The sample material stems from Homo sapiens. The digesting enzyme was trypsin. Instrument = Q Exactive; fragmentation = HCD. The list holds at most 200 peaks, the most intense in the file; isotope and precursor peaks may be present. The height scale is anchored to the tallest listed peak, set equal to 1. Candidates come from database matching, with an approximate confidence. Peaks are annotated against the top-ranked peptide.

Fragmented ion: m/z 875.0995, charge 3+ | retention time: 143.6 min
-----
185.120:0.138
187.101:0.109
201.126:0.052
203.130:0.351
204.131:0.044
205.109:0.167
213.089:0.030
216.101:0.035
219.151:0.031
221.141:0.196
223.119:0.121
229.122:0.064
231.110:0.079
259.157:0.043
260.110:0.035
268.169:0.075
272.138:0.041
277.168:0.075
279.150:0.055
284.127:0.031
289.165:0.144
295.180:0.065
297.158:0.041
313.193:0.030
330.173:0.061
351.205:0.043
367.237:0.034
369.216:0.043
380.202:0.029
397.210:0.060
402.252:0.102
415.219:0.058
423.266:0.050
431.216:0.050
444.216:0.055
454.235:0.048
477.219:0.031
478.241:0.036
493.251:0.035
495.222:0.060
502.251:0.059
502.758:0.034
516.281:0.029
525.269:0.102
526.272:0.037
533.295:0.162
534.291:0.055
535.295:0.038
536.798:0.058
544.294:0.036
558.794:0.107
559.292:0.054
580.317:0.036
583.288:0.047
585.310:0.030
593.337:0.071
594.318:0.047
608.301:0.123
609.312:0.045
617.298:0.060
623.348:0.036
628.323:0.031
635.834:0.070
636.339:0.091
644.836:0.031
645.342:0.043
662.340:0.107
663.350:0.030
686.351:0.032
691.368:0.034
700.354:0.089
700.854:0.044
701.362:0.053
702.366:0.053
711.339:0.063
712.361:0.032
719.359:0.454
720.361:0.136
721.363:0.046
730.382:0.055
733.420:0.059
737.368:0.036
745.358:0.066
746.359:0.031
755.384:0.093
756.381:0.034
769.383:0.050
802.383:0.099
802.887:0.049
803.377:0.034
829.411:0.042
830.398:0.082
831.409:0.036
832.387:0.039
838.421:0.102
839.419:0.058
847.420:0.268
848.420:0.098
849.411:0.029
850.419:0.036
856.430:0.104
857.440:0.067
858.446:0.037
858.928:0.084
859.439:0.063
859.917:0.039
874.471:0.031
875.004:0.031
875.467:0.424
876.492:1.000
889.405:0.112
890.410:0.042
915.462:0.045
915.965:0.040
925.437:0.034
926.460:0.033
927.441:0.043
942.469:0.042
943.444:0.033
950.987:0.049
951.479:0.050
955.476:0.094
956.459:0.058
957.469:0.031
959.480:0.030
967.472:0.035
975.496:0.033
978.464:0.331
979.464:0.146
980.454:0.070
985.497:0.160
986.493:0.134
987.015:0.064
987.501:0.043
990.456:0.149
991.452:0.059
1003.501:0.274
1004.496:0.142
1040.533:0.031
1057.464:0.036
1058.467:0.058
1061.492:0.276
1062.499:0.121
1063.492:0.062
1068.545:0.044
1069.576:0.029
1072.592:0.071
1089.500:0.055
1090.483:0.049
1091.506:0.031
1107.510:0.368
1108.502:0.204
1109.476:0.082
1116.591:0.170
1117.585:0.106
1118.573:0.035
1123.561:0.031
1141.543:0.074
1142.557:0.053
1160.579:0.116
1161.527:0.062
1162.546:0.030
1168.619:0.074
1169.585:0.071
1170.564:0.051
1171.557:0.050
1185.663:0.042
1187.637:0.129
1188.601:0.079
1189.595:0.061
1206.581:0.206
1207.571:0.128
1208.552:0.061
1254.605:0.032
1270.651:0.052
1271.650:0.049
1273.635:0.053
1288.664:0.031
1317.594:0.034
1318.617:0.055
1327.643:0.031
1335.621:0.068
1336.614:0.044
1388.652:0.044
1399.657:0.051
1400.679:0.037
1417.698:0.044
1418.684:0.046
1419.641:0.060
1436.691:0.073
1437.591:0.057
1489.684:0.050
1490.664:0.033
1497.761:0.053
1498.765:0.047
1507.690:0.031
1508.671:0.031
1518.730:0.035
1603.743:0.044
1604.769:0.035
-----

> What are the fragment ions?
289.165 y2 | 402.252 y3 | 533.295 y4 | 662.340 y5 | 719.359 y6 | 847.420 y7 | 978.464 y8 | 1107.510 y9 | 1206.581 y10 | 1335.621 y11 | 1436.691 y12 | 1507.690 y13 | 380.202 b3 | 495.222 b4 | 608.301 b5 | 755.384 b6 | 856.430 b7 | 1003.501 b8 | 502.251 b8^2 | 1116.591 b9 | 558.794 b9^2 | 1187.637 b10 | 594.318 b10^2 | 1288.664 b11 | 644.836 b11^2 | 1417.698 b12 | 272.138 y2-NH3 | 829.411 y7-H2O | 830.398 y7-NH3 | 1089.500 y9-H2O | 1090.483 y9-NH3 | 1317.594 y11-H2O | 1318.617 y11-NH3 | 1419.641 y12-NH3 | 1489.684 y13-H2O | 1490.664 y13-NH3 | 745.358 y13-H2O^2 | 1603.743 y14-NH3 | 802.383 y14-NH3^2 | 926.460 y16-NH3^2 | 477.219 b4-H2O | 737.368 b6-H2O | 838.421 b7-H2O | 985.497 b8-H2O | 493.251 b8-H2O^2 | 585.310 b10-H2O^2 | 1270.651 b11-H2O | 635.834 b11-H2O^2 | 700.354 b12-H2O^2 | 580.317 a5 | 201.126 int(DI-CO) | 229.122 int(DI) | 260.110 int(MQ) | 502.758 b8^2 isotope | 559.292 b9^2 isotope | 636.339 b11-H2O^2 isotope | 645.342 b11^2 isotope | 700.854 b12-H2O^2 isotope | 701.362 b12-H2O^2 2nd isotope | 720.361 y6 isotope | 721.363 y6 2nd isotope | 756.381 b6 isotope | 802.887 y14-NH3^2 isotope | 839.419 b7-H2O isotope | 848.420 y7 isotope | 857.440 b7 isotope | 858.446 b7 2nd isotope | 979.464 y8 isotope | 986.493 b8-H2O isotope | 987.501 b8-H2O 2nd isotope | 1004.496 b8 isotope | 1117.585 b9 isotope | 1271.650 b11-H2O isotope | 1336.614 y11 isotope

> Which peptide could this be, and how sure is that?
#1 ELHDIFTFLATEVEMQGEMINR - very high
Likely co-fragmented peptide: GEPGLEQPFWISSVAALLNTDLVATGSHSSC(cam)VR [z=4] - 284.127 b3 | 454.235 b5 | 711.339 b7 | 832.387 y7 | 889.405 y8 | 990.456 y9 | 1061.492 y10 | 1141.543 b10